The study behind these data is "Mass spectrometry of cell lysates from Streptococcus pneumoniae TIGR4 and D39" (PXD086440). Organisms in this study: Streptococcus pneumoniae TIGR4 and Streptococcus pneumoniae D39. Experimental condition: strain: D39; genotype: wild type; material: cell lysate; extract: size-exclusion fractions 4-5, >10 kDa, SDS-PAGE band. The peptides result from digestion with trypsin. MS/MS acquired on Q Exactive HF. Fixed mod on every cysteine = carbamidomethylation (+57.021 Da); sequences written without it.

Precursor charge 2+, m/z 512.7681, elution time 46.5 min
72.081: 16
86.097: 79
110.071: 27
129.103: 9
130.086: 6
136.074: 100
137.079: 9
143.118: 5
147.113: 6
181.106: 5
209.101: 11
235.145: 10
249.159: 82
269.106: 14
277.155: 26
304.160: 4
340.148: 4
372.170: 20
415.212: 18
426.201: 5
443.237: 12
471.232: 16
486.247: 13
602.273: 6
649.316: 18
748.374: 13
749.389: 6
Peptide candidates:
#1 LYVYAHMK	99%
Chemical formula: C49H73N11O11S; Precursor error: +0.5 ppm; Share of listed intensity explained: 90%; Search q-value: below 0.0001; Protein match: Oligoendopeptidase F (pepF, A0A0H2ZL72)
Annotated peaks: y1+ (147.113), y3+ (415.212), y4+ (486.247), y5+ (649.316), y6+ (748.374), b2+ (277.155), y1-H2O+ (129.103), y1-NH3+ (130.086), a2+ (249.159), AH internal (209.101), HM internal (269.106), YAH internal (372.170), YVY internal (426.201), VYAH internal (471.232), V immonium (72.081), L/I immonium (86.097), H immonium (110.071), Y immonium (136.074), Y immonium iso1 (137.079)